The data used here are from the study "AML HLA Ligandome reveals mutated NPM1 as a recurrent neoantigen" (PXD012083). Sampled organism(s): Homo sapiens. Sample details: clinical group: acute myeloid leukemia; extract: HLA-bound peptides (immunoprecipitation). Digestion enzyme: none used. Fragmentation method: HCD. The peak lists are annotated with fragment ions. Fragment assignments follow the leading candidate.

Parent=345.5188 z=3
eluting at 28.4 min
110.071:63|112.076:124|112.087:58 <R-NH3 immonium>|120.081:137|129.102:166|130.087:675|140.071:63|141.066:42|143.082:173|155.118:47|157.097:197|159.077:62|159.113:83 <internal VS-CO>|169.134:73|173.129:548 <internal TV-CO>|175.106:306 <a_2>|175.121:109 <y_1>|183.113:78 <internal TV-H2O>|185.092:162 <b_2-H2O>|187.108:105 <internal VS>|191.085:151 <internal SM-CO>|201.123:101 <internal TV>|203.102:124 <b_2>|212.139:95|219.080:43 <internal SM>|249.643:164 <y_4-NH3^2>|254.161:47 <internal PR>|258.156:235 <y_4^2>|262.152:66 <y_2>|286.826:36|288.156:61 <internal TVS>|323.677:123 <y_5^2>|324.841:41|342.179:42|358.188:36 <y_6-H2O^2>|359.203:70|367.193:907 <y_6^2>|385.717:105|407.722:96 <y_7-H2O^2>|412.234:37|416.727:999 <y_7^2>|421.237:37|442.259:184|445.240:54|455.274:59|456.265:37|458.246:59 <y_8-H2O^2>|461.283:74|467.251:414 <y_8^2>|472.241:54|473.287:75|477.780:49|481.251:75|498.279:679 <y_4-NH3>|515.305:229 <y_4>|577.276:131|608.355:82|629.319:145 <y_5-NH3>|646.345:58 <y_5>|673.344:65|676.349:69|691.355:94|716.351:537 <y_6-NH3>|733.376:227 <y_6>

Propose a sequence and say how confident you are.
TTVSMPRSR
ID confidence: near certain, 99%